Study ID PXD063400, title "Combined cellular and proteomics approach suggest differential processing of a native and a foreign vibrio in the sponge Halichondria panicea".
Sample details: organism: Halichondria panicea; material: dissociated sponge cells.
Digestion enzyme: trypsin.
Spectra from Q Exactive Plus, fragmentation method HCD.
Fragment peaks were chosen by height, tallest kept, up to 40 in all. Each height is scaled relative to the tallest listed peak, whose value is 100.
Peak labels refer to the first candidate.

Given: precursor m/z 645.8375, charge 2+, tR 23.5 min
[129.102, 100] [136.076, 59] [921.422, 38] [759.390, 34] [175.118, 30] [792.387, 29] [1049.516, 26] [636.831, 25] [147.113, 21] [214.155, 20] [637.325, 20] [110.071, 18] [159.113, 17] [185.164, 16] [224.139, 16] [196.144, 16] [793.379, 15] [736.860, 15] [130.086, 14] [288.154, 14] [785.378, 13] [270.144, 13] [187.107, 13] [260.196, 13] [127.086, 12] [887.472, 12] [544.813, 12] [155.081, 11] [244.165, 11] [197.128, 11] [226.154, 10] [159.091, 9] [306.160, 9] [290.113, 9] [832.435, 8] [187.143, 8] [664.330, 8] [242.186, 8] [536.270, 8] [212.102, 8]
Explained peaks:
* 175.118 = y1
* 214.155 = a2
* 224.139 = b2-H2O
* 306.160 = y2
* 536.270 = y4
* 636.831 = p-H2O^2
* 637.325 = p-NH3^2
* 664.330 = y5
* 792.387 = y6
* 921.422 = y7
* 1049.516 = y8
Candidate: QLKEQQMVMR - 99%
Formula: C53H95N17O16S2
Calculated monoisotopic mass: 1289.6584 Da
Error: +1.6 ppm
Explained intensity: 30%
Bonds covered: 7 of 9
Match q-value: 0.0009